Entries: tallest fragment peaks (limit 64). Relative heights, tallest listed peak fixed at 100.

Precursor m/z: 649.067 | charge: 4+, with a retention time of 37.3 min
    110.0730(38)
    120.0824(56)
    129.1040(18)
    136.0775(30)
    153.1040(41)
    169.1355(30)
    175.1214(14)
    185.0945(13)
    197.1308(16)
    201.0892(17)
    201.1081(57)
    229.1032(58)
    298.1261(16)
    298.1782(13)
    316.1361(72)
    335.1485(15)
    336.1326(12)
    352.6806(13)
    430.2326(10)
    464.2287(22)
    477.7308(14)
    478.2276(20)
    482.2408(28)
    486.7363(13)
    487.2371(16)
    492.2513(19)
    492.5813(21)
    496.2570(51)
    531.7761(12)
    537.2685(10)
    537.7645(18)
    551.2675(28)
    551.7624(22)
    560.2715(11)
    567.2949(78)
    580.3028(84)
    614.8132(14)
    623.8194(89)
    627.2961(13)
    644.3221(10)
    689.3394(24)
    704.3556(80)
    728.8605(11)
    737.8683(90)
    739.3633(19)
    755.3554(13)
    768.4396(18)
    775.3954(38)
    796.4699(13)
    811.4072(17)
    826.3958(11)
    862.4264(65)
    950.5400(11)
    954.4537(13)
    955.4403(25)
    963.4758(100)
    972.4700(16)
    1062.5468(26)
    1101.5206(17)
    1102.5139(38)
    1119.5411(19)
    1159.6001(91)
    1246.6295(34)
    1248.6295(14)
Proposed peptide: QSHKYQAEFPMSPVTSAHAGTYR
Certainty: almost certain, 99%
Modified residues: none | Molecular formula: C114H169N33O35S | Calculated mass: 2592.2180 Da | Matched intensity: 91% | Bonds covered: 14 of 22 | Source protein: Leukocyte immunoglobulin-like receptor subfamily A member 3 (LILRA3, Q8N6C8) | Location: 374-396 | Observed mass: 2592.239 Da | Order not shown by the fragments: Q1-Y5, Q6-E8, G20-Y22
Annotation:
* 963.4758 = y9
* 1159.6001 = y11
* 737.8683 = y14^2+
* 623.8194 = y12^2+
* 580.3028 = y11^2+
* 704.3556 = y6
* 567.2949 = y5
* 316.1361 = internal PMS
* 862.4264 = y8
* 229.1032 = internal PM
* 201.1081 = internal PM-28
* 120.0824 = F immonium
* 496.2570 = y4
* 775.3954 = y7
* 1102.5139 = b9-17
* 110.0730 = H immonium
* 1246.6295 = y12
* 136.0775 = Y immonium
* 169.1355 = internal PV-28
* 551.2675 = b9-18^2+
* 482.2408 = y9^2+
* 1062.5468 = y10
* 955.4403 = b8-17
* 689.3394 = y13^2+
* 464.2287 = b4-17
* 551.7624 = b9-17^2+
* 492.5813 = y14^3+ M+1
* 478.2276 = b8-17^2+
* 492.2513 = y14^3+
* 1119.5411 = b9
* 1101.5206 = b9-18
* 811.4072 = y15^2+
* 201.0892 = internal AE
* 972.4700 = b8
* 298.1261 = internal PMS-18
* 197.1308 = internal PV
* 487.2371 = b8^2+ M+1
* 335.1485 = b3-18
* 614.8132 = y12-18^2+
* 477.7308 = b8-18^2+
* 175.1214 = y1
* 352.6806 = y6^2+
* 298.1782 = internal PVT
* 627.2961 = b5-17
* 486.7363 = b8^2+
* 755.3554 = b6-17
* 954.4537 = b8-18
* 185.0945 = internal SP
* 531.7761 = y10^2+
* 336.1326 = b3-17
* 728.8605 = y14-18^2+
* 560.2715 = b9^2+
* 826.3958 = b7-17
* 644.3221 = b5

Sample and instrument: The material is from Homo sapiens. The proteins had been digested by trypsin. MS2 fragmentation method: HCD.